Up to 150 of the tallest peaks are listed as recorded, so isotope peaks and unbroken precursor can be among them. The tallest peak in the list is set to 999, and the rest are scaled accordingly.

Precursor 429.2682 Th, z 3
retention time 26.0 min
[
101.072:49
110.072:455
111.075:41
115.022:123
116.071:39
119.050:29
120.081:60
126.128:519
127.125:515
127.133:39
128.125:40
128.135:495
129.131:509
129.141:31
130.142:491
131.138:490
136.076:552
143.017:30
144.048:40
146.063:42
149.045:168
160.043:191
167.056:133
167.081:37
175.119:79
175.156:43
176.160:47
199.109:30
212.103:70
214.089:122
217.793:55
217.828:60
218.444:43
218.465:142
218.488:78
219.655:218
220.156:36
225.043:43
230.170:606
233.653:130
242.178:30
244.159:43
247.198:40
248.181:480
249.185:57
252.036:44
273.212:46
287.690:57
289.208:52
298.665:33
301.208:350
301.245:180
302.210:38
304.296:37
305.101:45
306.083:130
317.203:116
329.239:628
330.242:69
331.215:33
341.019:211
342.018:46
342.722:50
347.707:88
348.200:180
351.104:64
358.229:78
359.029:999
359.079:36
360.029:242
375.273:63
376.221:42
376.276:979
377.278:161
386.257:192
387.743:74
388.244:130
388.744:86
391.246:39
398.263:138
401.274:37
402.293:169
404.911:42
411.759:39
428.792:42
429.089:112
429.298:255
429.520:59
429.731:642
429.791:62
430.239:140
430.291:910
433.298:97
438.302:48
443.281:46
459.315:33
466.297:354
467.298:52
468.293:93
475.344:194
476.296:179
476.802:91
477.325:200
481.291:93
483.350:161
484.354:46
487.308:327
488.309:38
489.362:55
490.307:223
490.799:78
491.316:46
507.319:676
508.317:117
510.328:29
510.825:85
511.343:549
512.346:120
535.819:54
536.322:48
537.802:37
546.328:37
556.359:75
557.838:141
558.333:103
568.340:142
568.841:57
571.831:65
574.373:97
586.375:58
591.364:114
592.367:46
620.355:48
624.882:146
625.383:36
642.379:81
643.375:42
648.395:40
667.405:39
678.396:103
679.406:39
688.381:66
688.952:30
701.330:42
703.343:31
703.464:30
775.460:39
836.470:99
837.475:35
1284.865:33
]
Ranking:
* [TMT6plex]-APIPSTNK[TMT6plex] [95%]
Modified residues: a TMT 6/10/11-plex tag on the N-terminus and a TMT 6/10/11-plex tag on K8
Elemental formula: C52[13C]8H102N12[15N]2O16
Precursor mass error: +1.6 ppm
Cleavages seen: 6 of 7
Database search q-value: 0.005
Source protein: Mannosidase beta like (Manbal, A0A8I5ZL12)
Protein positions: 111-118
Precursor neutral mass: 1284.783 Da
Order not shown by the fragments: T6-N7
Labelled peaks: 126.13 [tag reporter]; 127.13 [tag reporter]; 127.13 [tag reporter]; 128.13 [tag reporter]; 128.14 [tag reporter]; 129.13 [tag reporter]; 129.14 [tag reporter]; 130.14 [tag reporter]; 131.14 [tag reporter]; 230.17 [intact tag]; 273.21 [a1]; 301.21 [b1]; 302.21 [b1 13C]; 376.28 [y1]; 377.28 [y1 13C]; 398.26 [b2]; 483.35 [a3]; 484.35 [a3 13C]; 511.34 [b3]; 512.35 [b3 13C]; 591.36 [y3]; 592.37 [y3 13C]; 678.40 [y4]; 775.46 [y5]

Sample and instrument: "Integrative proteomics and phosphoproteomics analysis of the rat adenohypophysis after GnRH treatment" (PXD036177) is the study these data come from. Taxon: Rattus norvegicus. The sample: material: adenohypophysis; multiplexed conditions: negative control and GnRH (gonadorelin) treated. Protease used: trypsin. Spectra were recorded on Q Exactive HF using HCD fragmentation.